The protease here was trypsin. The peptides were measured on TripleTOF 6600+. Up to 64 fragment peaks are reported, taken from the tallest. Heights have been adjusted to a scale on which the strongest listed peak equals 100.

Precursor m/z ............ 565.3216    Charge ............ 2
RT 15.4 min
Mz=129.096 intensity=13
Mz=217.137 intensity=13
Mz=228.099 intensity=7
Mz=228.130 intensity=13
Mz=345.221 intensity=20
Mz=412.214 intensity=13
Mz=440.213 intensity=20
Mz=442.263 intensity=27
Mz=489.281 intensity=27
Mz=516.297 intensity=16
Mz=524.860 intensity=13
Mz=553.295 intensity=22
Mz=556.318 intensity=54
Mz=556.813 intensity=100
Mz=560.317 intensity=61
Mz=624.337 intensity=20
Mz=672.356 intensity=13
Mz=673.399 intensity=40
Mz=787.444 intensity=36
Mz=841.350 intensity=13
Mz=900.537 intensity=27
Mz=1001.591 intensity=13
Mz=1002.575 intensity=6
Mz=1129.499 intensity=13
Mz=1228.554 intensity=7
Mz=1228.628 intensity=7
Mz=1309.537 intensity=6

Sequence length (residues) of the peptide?
Number of residues: 11.

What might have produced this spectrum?
QTLNLAGSVAR
P(correct): 99%
Next best: -

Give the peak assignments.
y3 345.221; b4-NH3 440.213; y5 489.281; b5-NH3 553.295; prec-H2O^2 556.318; prec-NH3^2 556.813; y6 560.317; b6-NH3 624.337; y7 673.399; y8 787.444; y9 900.537; y10 1001.591